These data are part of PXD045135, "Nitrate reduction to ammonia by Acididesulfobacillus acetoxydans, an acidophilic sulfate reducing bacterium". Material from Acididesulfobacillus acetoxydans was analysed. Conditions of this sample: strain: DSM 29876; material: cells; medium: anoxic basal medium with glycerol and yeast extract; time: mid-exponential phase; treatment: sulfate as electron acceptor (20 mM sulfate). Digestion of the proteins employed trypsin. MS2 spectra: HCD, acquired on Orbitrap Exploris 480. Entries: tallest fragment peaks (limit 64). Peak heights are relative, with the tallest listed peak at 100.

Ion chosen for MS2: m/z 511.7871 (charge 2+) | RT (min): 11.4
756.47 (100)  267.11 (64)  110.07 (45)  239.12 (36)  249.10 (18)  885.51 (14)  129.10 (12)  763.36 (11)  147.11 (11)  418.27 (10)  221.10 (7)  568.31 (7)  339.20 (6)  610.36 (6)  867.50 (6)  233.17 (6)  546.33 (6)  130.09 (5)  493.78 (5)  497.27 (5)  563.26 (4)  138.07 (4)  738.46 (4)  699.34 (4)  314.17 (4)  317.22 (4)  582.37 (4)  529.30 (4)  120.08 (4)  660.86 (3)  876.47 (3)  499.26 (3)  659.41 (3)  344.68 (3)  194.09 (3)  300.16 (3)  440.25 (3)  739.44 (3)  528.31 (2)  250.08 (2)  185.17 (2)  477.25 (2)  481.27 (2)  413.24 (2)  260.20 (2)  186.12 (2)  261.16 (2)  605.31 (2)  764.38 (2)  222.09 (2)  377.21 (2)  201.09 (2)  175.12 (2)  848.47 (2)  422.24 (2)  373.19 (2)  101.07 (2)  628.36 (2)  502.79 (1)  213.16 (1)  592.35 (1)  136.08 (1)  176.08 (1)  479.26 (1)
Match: HEPLQTGLK [confident, 99%]
Modified residues: none
Molecular formula: C45H75N13O14
Theoretical neutral mass: 1021.5556 Da
Precursor error: +3.9 ppm
Cleavages seen: 8 of 8
Organism: Acididesulfobacillus acetoxydans
Measured neutral mass: 1021.560 Da
Annotated peaks: 147.11 = y1, 260.20 = y2, 317.22 = y3, 418.27 = y4, 546.33 = y5, 659.41 = y6, 756.47 = y7, 885.51 = y8, 267.11 = b2, 477.25 = b4, 605.31 = b5, 876.47 = b8, 129.10 = y1-H2O, 130.09 = y1-NH3, 528.31 = y5-H2O, 529.30 = y5-NH3, 738.46 = y7-H2O, 739.44 = y7-NH3, 867.50 = y8-H2O, 249.10 = b2-H2O, 344.68 = b6-H2O 2+, 373.19 = b7-H2O 2+, 239.12 = a2, 848.47 = a8, 502.79 = parent-H2O 2+, 339.20 = internal-PLQ, 440.25 = internal-PLQT, 497.27 = internal-PLQTG, 610.36 = internal-PLQTGL, 101.07 = immonium Q, 110.07 = immonium H